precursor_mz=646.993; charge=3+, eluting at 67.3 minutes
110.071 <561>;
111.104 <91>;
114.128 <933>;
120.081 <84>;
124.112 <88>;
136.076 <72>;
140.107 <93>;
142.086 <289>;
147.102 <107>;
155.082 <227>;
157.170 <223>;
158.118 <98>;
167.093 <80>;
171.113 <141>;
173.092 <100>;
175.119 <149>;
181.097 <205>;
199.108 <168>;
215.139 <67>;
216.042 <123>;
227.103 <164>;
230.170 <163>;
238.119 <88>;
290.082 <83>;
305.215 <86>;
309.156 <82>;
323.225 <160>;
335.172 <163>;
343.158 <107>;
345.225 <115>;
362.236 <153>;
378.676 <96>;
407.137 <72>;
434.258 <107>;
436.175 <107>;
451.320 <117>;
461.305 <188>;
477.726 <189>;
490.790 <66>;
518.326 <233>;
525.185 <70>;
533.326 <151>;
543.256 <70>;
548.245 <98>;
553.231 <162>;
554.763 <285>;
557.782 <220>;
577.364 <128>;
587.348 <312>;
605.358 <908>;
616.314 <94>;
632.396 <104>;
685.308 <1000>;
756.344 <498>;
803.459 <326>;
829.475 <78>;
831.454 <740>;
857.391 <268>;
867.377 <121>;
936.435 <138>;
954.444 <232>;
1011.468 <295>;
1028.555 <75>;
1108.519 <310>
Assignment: (tmtpro)-GVGSPEPGPTAPY(ph)LGR - very strong, 99%
PTMs: a TMTpro tag on the N-terminus and phosphorylation on Y13
Formula: C77[13C]7H133N20[15N]2O28P
Calculated mass: 1937.9573 Da
Intensity explained: 61%
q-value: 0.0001
Protein: Palmitoyltransferase ZDHHC5 (ZDHHC5, Q9C0B5)
Protein positions: 618-633
Taxon: Homo sapiens
Observed mass: 1937.957 Da
Order taken from the database: P5-E6, P12-Y13, L14-G15
Assignments:
- imm. Y, 136.076
- int(PG), 155.082
- int(LG), 171.113
- int(TA), 173.092
- y1, 175.119
- int(PT-H2O), 181.097
- int(PT), 199.108
- imm. Y(ph), 216.042
- int(PE), 227.103
- tag ion, 305.215
- y5^2, 343.158
- y3, 345.225
- b1, 362.236
- y6^2, 378.676
- b2, 461.305
- y8^2, 477.726
- b3, 518.326
- y10^2, 554.763
- a4, 577.364
- b4-H2O, 587.348
- b4, 605.358
- y5, 685.308
- y6, 756.344
- a6, 803.459
- b6, 831.454
- y7, 857.391
- y8-H2O, 936.435
- y8, 954.444
- y9, 1011.468
- y10, 1108.519

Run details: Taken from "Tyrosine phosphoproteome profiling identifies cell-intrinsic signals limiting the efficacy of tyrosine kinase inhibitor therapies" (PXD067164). Species: Homo sapiens. Conditions of this sample: material: cultured cancer cells; medium: RPMI-1640 with 10% FBS; extract: phosphotyrosine peptide immunoprecipitation then Fe-NTA enrichment. The digest was prepared with trypsin. Note that the data were acquired on Orbitrap Exploris 480 with HCD fragmentation.